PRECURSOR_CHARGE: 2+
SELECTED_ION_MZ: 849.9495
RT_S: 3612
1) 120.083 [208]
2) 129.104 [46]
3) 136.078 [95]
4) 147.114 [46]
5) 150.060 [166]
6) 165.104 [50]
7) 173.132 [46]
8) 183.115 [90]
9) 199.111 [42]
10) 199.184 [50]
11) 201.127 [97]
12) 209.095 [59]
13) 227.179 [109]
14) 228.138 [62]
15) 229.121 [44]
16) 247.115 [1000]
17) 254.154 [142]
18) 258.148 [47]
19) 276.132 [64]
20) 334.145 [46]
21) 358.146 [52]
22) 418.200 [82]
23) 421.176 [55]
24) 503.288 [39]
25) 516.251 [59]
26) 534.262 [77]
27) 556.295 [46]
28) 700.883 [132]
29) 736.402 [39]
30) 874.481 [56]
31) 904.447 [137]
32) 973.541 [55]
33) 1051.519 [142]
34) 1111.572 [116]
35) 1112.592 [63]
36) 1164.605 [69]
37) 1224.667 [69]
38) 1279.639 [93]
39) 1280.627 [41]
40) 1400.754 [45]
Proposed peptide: LPESLSLQDGALVEPM
Certainty: 70%
Alternatives: none close
Measured neutral mass: 1697.884 Da
Fragment assignments: 150.060 [y1]; 247.115 [y2]; 1111.572 [b11]; 1224.667 [b12]; 358.146 [y3-H2O]

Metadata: Sample details: material: bacterial cells; medium: meat simulation medium; time: exponential growth phase. Cleaved with trypsin. Precursors were fragmented using HCD; instrument: Q Exactive HF-X.